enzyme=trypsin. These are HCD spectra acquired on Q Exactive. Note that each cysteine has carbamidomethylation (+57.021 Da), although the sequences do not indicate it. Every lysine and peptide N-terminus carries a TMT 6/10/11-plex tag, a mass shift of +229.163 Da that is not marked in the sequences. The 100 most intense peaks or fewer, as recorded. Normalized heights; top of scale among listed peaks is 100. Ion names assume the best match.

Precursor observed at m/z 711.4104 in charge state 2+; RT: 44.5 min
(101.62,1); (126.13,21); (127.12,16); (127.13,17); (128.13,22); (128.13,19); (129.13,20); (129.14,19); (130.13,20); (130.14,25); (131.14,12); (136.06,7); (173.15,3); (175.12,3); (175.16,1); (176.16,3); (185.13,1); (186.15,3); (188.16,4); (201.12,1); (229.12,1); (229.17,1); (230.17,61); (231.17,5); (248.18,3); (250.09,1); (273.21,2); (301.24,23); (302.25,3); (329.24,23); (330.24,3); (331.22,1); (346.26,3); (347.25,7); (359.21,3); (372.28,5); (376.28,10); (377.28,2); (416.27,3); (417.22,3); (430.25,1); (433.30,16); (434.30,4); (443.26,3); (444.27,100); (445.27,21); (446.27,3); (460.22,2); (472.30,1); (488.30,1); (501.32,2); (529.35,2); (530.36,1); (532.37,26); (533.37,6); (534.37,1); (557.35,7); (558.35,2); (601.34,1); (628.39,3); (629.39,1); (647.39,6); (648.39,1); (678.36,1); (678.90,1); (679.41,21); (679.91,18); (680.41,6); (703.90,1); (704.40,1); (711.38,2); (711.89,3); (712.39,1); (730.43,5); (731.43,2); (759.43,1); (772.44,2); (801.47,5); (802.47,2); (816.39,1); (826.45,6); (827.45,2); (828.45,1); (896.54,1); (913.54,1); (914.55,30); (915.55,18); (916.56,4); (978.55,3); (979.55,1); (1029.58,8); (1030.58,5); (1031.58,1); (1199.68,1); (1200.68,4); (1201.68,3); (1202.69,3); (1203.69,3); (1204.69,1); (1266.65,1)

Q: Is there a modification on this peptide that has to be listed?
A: Yes. Modification list: deamidation on N2 and oxidation on M5.

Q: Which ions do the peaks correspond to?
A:
mz,ion
126.13,reporter ion
127.12,reporter ion
127.13,reporter ion
128.13,reporter ion
128.13,reporter ion
129.13,reporter ion
129.14,reporter ion
130.13,reporter ion
130.14,reporter ion
131.14,reporter ion
185.13,internal LA
201.12,internal N[Deamidated]L-CO
229.12,internal N[Deamidated]L
230.17,tag ion
231.17,tag ion+i
301.24,a1
302.25,a1+i
329.24,b1
330.24,b1+i
376.28,y1
377.28,y1+i
416.27,a2
433.30,y2
434.30,y2+i
444.27,b2
445.27,b2+i
446.27,b2+2i
529.35,a3
530.36,a3+i
532.37,y3
533.37,y3+i
534.37,y3+2i
557.35,b3
558.35,b3+i
628.39,b4
629.39,y4-H2O
647.39,y4
648.39,y4+i
679.41,p-CH4SO^2
679.91,p-CH4SO^2+i
680.41,p-CH4SO^2+2i
730.43,y5-CH4SO
731.43,y5-CH4SO+i
801.47,y6-CH4SO
802.47,y6-CH4SO+i
826.45,b6-CH4SO
827.45,b6-CH4SO+i
828.45,b6-CH4SO+2i
914.55,y7-CH4SO
915.55,y7-CH4SO+i
916.56,y7-CH4SO+2i
978.55,y7
979.55,y7+i
1029.58,y8-CH4SO
1030.58,y8-CH4SO+i
1031.58,y8-CH4SO+2i

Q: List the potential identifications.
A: VN[Deamidated]LAM[Oxidation]DVGK
Chance of being right: 0.99

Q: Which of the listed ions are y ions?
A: y1, y2, y3, y4 and y7.